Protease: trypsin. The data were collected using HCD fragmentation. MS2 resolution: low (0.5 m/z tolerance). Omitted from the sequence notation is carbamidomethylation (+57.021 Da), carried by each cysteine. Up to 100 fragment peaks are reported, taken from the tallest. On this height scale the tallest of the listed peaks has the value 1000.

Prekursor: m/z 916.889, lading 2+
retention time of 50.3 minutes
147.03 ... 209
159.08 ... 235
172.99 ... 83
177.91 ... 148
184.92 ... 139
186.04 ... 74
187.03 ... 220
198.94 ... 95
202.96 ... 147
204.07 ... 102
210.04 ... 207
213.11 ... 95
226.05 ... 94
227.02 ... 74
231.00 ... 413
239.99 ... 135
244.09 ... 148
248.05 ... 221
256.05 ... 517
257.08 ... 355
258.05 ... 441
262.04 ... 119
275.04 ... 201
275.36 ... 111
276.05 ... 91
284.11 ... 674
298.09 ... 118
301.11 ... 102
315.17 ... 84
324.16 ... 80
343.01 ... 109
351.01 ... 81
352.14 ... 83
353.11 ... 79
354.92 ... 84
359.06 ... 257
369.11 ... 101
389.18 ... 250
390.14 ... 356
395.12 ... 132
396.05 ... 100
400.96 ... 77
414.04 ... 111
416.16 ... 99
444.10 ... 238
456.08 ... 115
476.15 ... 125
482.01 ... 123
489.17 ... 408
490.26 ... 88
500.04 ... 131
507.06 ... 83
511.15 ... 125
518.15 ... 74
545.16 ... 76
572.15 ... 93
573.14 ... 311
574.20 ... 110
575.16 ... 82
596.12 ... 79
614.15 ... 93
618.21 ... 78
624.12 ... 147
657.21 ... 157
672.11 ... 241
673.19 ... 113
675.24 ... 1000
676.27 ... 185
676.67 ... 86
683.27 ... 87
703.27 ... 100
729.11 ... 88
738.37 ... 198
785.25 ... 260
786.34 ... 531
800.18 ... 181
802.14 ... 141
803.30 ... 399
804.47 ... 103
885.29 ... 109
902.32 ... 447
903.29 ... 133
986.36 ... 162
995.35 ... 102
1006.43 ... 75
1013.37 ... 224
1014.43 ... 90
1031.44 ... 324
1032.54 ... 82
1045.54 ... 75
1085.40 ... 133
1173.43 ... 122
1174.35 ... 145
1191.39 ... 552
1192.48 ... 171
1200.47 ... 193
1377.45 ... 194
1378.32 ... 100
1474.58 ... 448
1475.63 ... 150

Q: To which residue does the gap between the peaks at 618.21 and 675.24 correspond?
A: A residue mass of 57.02, that of glycine (G), matches the observed gap of 57.03.

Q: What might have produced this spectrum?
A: DDQPWCEVQGEVDQK (0.99)

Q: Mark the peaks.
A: 675.24 -> y6; 1191.39 -> y10; 1474.58 -> y12; 902.32 -> y8; 258.05 -> y2-NH3; 231.00 -> b2; 489.17 -> y4; 803.30 -> y7; 390.14 -> y3; 1031.44 -> y9; 785.25 -> b6-NH3 or y7-H2O; 359.06 -> b3; 159.08 -> Imm-W; 1013.37 -> y9-H2O or b8-NH3; 147.03 -> y1; 275.04 -> y2; 1377.45 -> y11; 676.27 -> y6 iso1; 1192.48 -> y10 iso1; 657.21 -> y6-H2O; 1475.63 -> y12 iso1; 202.96 -> a2; 624.12 -> b5-H2O; 802.14 -> b6; 903.29 -> y8 iso1; 1173.43 -> y10-H2O; 456.08 -> b4; 804.47 -> y7 iso1; 1378.32 -> y11 iso1; 614.15 -> a5; 490.26 -> y4 iso1; 1032.54 -> y9 iso1; 596.12 -> y10²⁺; 618.21 -> y5

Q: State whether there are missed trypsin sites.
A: None.